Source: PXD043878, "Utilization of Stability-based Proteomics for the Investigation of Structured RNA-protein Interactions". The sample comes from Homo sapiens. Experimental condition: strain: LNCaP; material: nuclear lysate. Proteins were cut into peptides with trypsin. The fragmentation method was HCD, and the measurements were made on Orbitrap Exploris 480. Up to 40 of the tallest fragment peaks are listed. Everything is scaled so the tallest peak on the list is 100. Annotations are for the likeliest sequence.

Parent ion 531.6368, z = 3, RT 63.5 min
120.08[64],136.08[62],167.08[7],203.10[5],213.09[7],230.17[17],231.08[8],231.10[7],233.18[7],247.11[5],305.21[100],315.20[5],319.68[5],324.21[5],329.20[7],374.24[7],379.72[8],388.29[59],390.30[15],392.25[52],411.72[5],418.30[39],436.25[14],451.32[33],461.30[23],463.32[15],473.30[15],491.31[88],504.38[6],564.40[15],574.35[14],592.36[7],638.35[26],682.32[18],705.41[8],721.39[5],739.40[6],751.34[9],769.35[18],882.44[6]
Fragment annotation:
  451.32 y1 +K(+304.21)
  564.40 y2 +L
  436.25 b1 +(+304.21)-M
  682.32 b3 +MD
  769.35 b4 +S
  882.44 b5 +L
  751.34 b4-H2O
  120.08 Imm-F
  305.21 cleaved tag
Shortlist:
1. (+304.21)-MMDSLFLK(+304.21) (confidence 99%)
Modified residues: a TMTpro tag on the N-terminus and a TMTpro tag on K8
Chemical formula: C60[13C]14H123N11[15N]4O18S2
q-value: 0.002
Organism: Homo sapiens
Precursor neutral mass: 1591.889 Da